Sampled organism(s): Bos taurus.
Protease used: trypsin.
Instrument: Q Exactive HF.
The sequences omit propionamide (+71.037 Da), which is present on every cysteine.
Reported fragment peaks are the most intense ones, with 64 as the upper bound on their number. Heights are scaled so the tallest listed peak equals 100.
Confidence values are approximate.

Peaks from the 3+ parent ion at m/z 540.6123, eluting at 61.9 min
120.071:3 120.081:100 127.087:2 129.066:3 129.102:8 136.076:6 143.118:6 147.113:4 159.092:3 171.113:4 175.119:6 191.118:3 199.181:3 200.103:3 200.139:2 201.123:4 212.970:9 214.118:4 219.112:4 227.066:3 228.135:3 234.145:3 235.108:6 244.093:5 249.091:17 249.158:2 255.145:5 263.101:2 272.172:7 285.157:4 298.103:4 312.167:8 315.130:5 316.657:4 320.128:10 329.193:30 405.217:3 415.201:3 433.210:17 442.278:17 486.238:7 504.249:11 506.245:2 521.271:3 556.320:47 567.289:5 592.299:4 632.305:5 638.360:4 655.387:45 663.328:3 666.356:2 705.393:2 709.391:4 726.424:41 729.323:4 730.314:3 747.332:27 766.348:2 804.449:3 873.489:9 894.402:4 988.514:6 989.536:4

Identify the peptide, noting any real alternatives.
M[Oxidation]TALAQDFAVNLGPR (prob. 99%)

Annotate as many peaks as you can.
imm. F	120.081
int AV-CO	143.118
int AV	171.113
y1	175.119
int FA-CO	191.118
int AQ	200.103
int NL-CO	200.139
int VN	214.118
int FA	219.112
int NL	228.135
int DF-CO	235.108
int QD	244.093
b2	249.091
y2-NH3	255.145
int DF	263.101
y2	272.172
int AVN	285.157
y3-NH3	312.167
int AQD	315.130
b3	320.128
y3	329.193
a4	405.217
b4-H2O	415.201
b4	433.210
y4	442.278
b5-H2O	486.238
b5	504.249
y5	556.320
b6	632.305
y6-NH3	638.360
y6	655.387
y7-NH3	709.391
y7	726.424
b7-H2O	729.323
b7-NH3	730.314
b7	747.332
y8	873.489
b8	894.402
y9	988.514

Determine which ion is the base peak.
The identity of the m/z 120.081 peak is imm. F: the immonium ion of phenylalanine.